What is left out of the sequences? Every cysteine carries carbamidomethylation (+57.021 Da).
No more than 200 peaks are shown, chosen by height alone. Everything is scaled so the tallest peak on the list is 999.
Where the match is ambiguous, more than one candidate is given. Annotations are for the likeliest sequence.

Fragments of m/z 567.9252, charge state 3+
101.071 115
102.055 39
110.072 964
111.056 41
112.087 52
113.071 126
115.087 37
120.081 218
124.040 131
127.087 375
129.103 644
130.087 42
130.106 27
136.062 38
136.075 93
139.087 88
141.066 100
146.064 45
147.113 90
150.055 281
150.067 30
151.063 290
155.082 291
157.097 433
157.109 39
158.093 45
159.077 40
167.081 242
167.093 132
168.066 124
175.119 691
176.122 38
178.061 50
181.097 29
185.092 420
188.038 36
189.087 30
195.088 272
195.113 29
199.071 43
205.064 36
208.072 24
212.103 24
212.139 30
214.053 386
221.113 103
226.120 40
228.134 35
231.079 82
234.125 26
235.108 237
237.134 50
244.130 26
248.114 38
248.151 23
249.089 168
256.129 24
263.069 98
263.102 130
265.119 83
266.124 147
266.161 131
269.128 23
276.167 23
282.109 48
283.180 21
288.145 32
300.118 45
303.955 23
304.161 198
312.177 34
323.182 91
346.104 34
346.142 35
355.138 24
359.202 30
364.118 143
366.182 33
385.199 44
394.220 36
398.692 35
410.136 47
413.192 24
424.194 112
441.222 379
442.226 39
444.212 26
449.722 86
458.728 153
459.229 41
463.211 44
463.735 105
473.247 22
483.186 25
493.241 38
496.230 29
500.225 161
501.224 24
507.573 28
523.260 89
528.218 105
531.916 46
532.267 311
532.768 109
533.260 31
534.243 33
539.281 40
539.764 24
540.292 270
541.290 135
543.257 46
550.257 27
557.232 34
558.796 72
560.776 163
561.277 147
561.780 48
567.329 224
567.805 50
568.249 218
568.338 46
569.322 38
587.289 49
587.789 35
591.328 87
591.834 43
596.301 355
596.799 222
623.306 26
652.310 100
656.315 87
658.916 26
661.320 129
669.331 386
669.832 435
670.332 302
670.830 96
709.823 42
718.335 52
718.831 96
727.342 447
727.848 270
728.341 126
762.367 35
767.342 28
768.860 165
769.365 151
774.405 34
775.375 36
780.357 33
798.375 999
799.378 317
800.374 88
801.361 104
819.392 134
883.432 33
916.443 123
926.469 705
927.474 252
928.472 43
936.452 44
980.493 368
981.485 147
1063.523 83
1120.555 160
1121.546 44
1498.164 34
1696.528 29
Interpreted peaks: 175.119 y1, 304.161 y2, 441.222 y3, 221.113 y3++, 540.292 y4, 669.331 y5, 798.375 y6, 926.469 y7, 463.735 y7++, 1063.523 y8, 532.267 y8++, 1120.555 y9, 560.776 y9++, 596.301 y10++, 669.832 y11++, 727.342 y12++, 534.243 y13+++, 249.089 b2, 364.118 b3, 157.109 y1-H2O, 158.093 y1-NH3, 424.194 y3-NH3, 523.260 y4-NH3, 652.310 y5-NH3, 780.357 y6-H2O, 587.289 y10-H2O++, 661.320 y11-NH3++, 718.335 y12-H2O++, 718.831 y12-NH3++, 185.092 b2-CH4SO, 231.079 b2-H2O, 300.118 b3-CH4SO, 346.104 b3-H2O, 167.093 int(GH-CO), 195.088 int(GH), 235.108 int(DF-CO), 237.134 int(VH), 263.069 int(M[Oxidation]D), 263.102 int(DF), 266.124 int(AGH), 266.161 int(HK), 323.182 int(GHK), 394.220 int(AGHK), 410.136 int(M[Oxidation]DF), 413.192 int(FAGH), 102.055 imm. E, 110.072 imm. H, 112.087 imm. R-NH3, 120.081 imm. F, 176.122 y1 isotope, 442.226 y3 isotope, 532.768 y8++ isotope, 561.277 y9++ isotope, 561.780 y9++ 2nd isotope, 587.789 y10-H2O++ isotope, 596.799 y10++ isotope, 670.332 y11++ isotope, 670.830 y11++ 2nd isotope, 727.848 y12++ isotope, 799.378 y6 isotope, 800.374 y6 2nd isotope, 927.474 y7 isotope, 928.472 y7 2nd isotope
First choice: TM[Oxidation]DFAGHKEEVHER [almost certain]
PTMs: oxidation on M2
Elemental formula: C71H108N22O25S
Calculated monoisotopic mass: 1700.7577 Da
Precursor error: -2.3 ppm
Matched intensity: 58%
Bonds covered: 13 of 13
Species: Neurospora crassa
Stretches of unproven order: none

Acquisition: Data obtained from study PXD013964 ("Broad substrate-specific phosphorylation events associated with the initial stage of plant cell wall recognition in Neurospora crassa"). In terms of species, the sample is from Neurospora crassa. The sample: strain: FGSC 2489; genotype: wild type; medium: Vogel's salts, pre-grown on 2% sucrose; treatment: D-galacturonic acid + L-rhamnose; dose: 1 mM each; time: 2 minute. Cleaved with trypsin. The data come from Q Exactive.